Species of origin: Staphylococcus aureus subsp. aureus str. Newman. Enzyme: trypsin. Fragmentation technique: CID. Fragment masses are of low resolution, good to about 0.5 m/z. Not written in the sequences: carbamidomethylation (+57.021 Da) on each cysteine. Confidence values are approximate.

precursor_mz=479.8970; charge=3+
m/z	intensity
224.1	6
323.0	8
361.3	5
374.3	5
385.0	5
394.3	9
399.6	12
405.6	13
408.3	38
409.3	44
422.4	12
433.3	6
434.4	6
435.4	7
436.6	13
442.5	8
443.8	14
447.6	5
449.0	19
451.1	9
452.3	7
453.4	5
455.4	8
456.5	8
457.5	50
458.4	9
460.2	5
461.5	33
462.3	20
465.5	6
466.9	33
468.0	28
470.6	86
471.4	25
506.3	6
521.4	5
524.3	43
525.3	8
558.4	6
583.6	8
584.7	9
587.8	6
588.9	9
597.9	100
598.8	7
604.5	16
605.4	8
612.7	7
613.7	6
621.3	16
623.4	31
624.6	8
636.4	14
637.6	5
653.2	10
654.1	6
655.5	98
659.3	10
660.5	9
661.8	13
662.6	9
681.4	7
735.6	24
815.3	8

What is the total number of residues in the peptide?
Peptide length = 12 residues.

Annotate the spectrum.
y3 (361.3); b3-NH3 (374.3); b7²⁺ (408.3); y7²⁺ (409.3); b8-H2O²⁺ (449.0); y8²⁺ (466.9); y4 (524.3); y4 M+1 (525.3); b10²⁺ or y10-H2O²⁺ (588.9); y10²⁺ (597.9); b5 (621.3); y5 (623.4); y5 M+1 (624.6); y11²⁺ (655.5); b7 (815.3)

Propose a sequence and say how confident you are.
KDFDDGHVYVSR [almost certain]

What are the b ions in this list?
b5 and b7.